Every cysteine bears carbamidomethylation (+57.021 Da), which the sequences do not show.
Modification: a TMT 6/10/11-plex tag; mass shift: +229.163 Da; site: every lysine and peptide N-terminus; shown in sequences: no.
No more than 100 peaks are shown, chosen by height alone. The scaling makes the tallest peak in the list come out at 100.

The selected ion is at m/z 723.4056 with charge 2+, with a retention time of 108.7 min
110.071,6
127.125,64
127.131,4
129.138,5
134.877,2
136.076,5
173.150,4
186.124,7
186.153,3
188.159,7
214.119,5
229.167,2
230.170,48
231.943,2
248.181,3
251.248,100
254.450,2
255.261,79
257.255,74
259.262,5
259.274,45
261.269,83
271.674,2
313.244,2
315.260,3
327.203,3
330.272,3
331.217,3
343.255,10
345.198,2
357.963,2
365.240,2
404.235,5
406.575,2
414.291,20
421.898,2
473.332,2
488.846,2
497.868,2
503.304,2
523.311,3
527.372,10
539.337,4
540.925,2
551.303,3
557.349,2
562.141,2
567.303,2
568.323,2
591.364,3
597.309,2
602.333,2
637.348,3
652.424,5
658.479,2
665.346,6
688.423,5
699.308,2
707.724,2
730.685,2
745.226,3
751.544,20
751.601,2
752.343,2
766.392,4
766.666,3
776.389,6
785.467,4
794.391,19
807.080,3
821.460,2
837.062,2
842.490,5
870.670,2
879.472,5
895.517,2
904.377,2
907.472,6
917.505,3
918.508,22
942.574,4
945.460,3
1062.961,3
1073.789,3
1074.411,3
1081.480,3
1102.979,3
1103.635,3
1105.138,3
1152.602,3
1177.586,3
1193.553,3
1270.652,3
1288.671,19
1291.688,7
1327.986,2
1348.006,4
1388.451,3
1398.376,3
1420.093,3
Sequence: SSFNEIYK
Assignment confidence: high
Competing matches: none
Precursor error: -0.1 ppm | Explained intensity: 21% | Cleavages seen: 5 of 7 | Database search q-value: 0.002 | Protein match: Ras-related protein R-Ras2 (MGAL_10B006939, A0A8B6G4F1) | Organism: Mytilus galloprovincialis | Residues whose order the peaks leave open: S1-S2, Y7-K8
Marked peaks: 127.13 reporter, 127.13 reporter, 129.14 reporter, 136.08 imm Y, 230.17 whole tag, 404.24 b2, 523.31 a3, 539.34 y2, 551.30 b3, 637.35 a4, 652.42 y3, 665.35 b4, 766.39 a5, 794.39 b5, 879.47 a6, 895.52 y5, 907.47 b6

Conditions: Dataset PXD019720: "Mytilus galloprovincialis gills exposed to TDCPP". Sample: Mytilus galloprovincialis. Conditions of this sample: run type: fraction series; material: gills; mixed conditions: control, solvent control (acetone) and TDCPP 10 µg/L at 7 and 28 days; extract: high pH reversed-phase peptide fraction; fraction: fraction 5. Enzyme used for proteolysis: trypsin. Analysis was carried out on LTQ Orbitrap Elite.